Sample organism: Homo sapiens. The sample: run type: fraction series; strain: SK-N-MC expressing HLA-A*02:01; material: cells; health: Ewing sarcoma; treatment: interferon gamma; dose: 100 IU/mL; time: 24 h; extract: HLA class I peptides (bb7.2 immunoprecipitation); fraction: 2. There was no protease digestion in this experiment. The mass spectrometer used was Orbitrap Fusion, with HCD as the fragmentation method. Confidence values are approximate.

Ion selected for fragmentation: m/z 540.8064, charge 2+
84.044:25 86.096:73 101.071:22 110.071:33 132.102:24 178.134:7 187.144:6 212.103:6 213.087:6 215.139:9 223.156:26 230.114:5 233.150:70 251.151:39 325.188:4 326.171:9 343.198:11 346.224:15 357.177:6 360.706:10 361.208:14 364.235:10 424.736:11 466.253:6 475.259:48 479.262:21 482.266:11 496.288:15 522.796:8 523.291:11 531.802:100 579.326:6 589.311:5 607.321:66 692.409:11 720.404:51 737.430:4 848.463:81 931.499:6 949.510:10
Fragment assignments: 531.802: p-H2O 2+; 848.463: b7; 86.096: imm(L/I); 233.150: y2; 607.321: b5; 720.404: b6; 475.259: b8 2+; 251.151: b2; 110.071: imm(H); 223.156: a2; 84.044: imm(Q-NH3); 132.102: y1; 101.071: imm(Q); 479.262: b4; 346.224: b3-H2O; 361.208: y3; 343.198: y3-H2O; 424.736: b7 2+; 692.409: a6; 360.706: b6 2+; 364.235: b3; 949.510: b8; 215.139: y2-H2O; 466.253: b8-H2O 2+; 579.326: a5; 212.103: internal QT-H2O; 357.177: internal LDQ; 931.499: b8-H2O; 589.311: b5-H2O; 230.114: internal QT
Proposed sequence: HLLDQIQTL (prob. 99%)
Elemental formula: C48H81N13O15
Theoretical neutral mass: 1079.5975 Da
Intensity explained: 91%
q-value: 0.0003
From protein: Girdin (CCDC88A, Q3V6T2)
Position in protein: 1326-1334
Taxon: Homo sapiens
Residues the ladder does not order: H1-L2